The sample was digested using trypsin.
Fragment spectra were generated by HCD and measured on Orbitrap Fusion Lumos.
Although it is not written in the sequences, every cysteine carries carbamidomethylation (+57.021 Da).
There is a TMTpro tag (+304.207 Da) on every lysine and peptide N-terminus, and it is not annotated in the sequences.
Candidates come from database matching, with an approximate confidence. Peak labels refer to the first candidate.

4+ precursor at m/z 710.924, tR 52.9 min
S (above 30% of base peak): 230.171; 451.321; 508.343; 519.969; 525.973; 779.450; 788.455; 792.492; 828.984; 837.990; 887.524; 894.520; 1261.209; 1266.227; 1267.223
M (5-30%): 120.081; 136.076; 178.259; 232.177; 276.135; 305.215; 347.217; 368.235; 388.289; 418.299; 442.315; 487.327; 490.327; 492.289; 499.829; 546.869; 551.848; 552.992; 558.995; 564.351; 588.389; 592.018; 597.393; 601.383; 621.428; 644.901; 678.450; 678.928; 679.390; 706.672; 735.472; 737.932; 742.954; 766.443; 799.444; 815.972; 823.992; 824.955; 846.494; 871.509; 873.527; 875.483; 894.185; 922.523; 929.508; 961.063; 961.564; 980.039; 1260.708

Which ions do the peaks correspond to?
y1 +K = 451.321; y2 +G = 508.343; y3 +L = 621.428; y4 +G = 678.450; y5 +G = 735.472; y5(2+) = 368.235; y6 +G = 792.492; b3(2+) +VKH = 487.327; b4(2+) +E = 551.848; b5(2+) +V = 601.383; b6(2+) +S = 644.901; b8(2+) +GE = 737.932; b8(3+) = 492.289; b9(2+) +T = 788.455; b9(3+) = 525.973; b10(2+) +V = 837.990; b10(3+) = 558.995; b11(2+) +V = 887.524; b11(3+) = 592.018; b12(2+) +F = 961.063; b9-H2O(2+) = 779.450; b10-H2O(2+) = 828.984; internal-FQ = 276.135; imm F = 120.081; tag ion = 305.215

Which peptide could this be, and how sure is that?
VKHEVSGETVVFQGGGLGK - high, 90%